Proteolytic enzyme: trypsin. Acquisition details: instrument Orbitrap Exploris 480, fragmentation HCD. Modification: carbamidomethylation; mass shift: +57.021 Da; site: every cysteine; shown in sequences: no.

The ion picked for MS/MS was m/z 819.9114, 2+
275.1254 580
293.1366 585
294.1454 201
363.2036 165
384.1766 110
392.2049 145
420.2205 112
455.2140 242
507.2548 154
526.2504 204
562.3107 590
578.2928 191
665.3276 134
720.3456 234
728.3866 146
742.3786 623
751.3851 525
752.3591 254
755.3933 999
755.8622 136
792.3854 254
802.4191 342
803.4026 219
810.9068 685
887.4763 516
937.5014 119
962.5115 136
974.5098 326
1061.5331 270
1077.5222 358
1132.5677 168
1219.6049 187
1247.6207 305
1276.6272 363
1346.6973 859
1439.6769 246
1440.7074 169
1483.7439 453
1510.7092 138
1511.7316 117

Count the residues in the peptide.
The peptide is 16 residues long.

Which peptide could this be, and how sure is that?
1. KAYGSASSPIDGLVHH [near certain]

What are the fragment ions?
293.1366 y2 +HH, 392.2049 y3 +V, 562.3107 y5 +GL, 887.4763 y8 +PID, 974.5098 y9 +S, 1061.5331 y10 +S, 1132.5677 y11 +A, 1219.6049 y12 +S, 1276.6272 y13 +G, 1439.6769 y14 +Y, 720.3456 y14++, 1510.7092 y15 +A, 755.8622 y15++, 363.2036 b3 +KAY, 420.2205 b4 +G, 507.2548 b5 +S, 578.2928 b6 +A, 665.3276 b7 +S, 752.3591 b8 +S, 962.5115 b10 +PI, 1077.5222 b11 +D, 1247.6207 b13 +GL, 1346.6973 b14 +V, 1483.7439 b15 +H, 742.3786 b15++, 275.1254 y2-H2O, 810.9068 p-H2O++

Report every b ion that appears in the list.
b3, b4, b5, b6, b7, b8, b10, b11, b13, b14 and b15.

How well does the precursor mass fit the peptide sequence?
From the calculated m/z, 819.9154, an error of -4.8 ppm follows.

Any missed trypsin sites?
Total missed: 1 (after K1).

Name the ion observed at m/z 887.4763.
The peak at m/z 887.4763 is assigned to y8, which represents the last 8 residues (PIDGLVHH), charge 1+.